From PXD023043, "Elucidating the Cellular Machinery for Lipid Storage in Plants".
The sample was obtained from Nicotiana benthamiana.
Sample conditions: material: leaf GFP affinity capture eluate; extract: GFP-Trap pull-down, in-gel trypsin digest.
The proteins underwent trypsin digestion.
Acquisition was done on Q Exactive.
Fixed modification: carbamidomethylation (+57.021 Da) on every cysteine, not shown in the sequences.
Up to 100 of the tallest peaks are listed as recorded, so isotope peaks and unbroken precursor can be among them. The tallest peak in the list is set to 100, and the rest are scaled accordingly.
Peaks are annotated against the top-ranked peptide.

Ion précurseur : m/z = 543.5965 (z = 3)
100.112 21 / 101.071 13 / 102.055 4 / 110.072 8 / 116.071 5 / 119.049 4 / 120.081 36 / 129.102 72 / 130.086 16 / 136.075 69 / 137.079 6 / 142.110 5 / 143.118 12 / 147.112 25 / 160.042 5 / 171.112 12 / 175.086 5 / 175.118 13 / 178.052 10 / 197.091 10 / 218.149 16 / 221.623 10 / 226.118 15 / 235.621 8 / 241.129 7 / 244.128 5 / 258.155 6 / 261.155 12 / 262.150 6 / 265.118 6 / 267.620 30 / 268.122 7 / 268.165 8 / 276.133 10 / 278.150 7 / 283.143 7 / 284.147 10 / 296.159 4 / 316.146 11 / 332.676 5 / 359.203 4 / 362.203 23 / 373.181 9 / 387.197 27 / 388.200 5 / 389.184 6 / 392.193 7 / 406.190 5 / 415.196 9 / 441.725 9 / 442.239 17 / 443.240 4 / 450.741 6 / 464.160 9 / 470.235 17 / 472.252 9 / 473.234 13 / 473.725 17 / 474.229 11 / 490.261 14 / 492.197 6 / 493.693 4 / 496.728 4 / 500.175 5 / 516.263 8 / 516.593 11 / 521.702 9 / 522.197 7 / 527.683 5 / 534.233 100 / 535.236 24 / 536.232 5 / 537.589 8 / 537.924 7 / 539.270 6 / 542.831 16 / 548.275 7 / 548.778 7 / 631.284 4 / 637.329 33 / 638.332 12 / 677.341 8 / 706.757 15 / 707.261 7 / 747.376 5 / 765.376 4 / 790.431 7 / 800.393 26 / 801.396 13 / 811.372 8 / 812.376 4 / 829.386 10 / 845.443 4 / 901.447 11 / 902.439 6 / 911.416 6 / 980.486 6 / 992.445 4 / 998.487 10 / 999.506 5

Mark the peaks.
imm Q	101.071
imm E	102.055
imm F	120.081
y1-H2O	129.102
y1-NH3	130.086
imm Y	136.075
imm Y M+1	137.079
y1	147.112
b2-NH3	241.129
y2-NH3	244.128
b2	258.155
y2	261.155
internal-TY	265.118
b4^2+	267.620
b4^2+ M+1	268.122
internal-FQ	276.133
internal-PPT-H2O	278.150
internal-PPT	296.159
b5^2+	316.146
a3	359.203
y3	362.203
b3	387.197
b3 M+1	388.200
b7-H2O^2+	406.190
b7^2+	415.196
b4-CH4SO	470.235
y4-H2O	472.252
y4-NH3	473.234
y4	490.261
b8^2+	496.728
b4	534.233
b4 M+1	535.236
prec-H2O^3+	537.589
prec-H2O^3+ M+1	537.924
y9-H2O^2+	539.270
y9^2+	548.275
y9^2+ M+1	548.778
b5	631.284
y5	637.329
y5 M+1	638.332
y6	800.393
a7	801.396
b7-H2O	811.372
b7-H2O M+1	812.376
b7	829.386
y7	901.447
y8-H2O	980.486
b8	992.445
y8	998.487

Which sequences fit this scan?
TREM[+15.9949]PPTYFQTNK 0.99

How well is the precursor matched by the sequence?
We calculate m/z 543.5961, so the error is +0.8 ppm.

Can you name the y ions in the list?
y1, y2, y3, y4, y5, y6, y7, y8 and y9.

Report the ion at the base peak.
It is b4 at m/z 534.233: the first 4 residues (TREM), charge 1+.